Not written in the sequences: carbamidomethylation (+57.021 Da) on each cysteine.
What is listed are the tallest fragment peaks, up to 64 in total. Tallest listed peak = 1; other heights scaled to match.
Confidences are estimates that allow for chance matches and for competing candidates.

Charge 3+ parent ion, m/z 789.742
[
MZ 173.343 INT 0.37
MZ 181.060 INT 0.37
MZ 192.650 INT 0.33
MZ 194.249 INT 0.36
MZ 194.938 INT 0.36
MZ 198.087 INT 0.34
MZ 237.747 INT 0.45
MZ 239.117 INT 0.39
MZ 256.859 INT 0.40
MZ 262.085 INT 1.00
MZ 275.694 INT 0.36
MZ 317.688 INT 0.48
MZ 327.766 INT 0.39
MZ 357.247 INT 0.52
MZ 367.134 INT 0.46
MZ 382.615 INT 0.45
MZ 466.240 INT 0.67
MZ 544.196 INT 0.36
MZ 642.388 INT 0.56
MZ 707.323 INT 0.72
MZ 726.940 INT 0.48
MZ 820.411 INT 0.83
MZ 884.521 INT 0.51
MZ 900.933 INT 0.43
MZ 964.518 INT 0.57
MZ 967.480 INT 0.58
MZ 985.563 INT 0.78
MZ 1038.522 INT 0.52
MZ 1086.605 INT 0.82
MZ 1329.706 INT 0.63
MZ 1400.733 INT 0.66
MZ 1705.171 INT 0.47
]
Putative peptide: KTTNFDLFANETTIEREPLK (fairly confident)
Modifications: none
Monoisotopic mass: 2366.2118 Da
Bonds covered: 9 of 19
Protein's organism: Flavobacterium johnsoniae
Neutral mass: 2366.204 Da
Fragment matches:
[
MZ 173.343 INT 0.37 = n/a
MZ 181.060 INT 0.37 = n/a
MZ 192.650 INT 0.33 = n/a
MZ 194.249 INT 0.36 = n/a
MZ 194.938 INT 0.36 = n/a
MZ 198.087 INT 0.34 = n/a
MZ 237.747 INT 0.45 = n/a
MZ 239.117 INT 0.39 = n/a
MZ 256.859 INT 0.40 = n/a
MZ 262.085 INT 1.00 = n/a
MZ 275.694 INT 0.36 = n/a
MZ 317.688 INT 0.48 = n/a
MZ 327.766 INT 0.39 = n/a
MZ 357.247 INT 0.52 = y3
MZ 367.134 INT 0.46 = n/a
MZ 382.615 INT 0.45 = n/a
MZ 466.240 INT 0.67 = n/a
MZ 544.196 INT 0.36 = n/a
MZ 642.388 INT 0.56 = y5
MZ 707.323 INT 0.72 = b6
MZ 726.940 INT 0.48 = n/a
MZ 820.411 INT 0.83 = b7
MZ 884.521 INT 0.51 = y7
MZ 900.933 INT 0.43 = n/a
MZ 964.518 INT 0.57 = n/a
MZ 967.480 INT 0.58 = b8
MZ 985.563 INT 0.78 = y8
MZ 1038.522 INT 0.52 = b9
MZ 1086.605 INT 0.82 = y9
MZ 1329.706 INT 0.63 = y11
MZ 1400.733 INT 0.66 = y12
MZ 1705.171 INT 0.47 = n/a
]

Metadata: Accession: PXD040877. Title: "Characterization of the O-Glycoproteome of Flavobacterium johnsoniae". Sample origin: Flavobacterium johnsoniae UW101. Conditions of this sample: strain: UW101; extract: SDS-PAGE gel bands, trypsin digest. Cleaved with trypsin. The mass spectrometer used for acquisition was Orbitrap Fusion Lumos.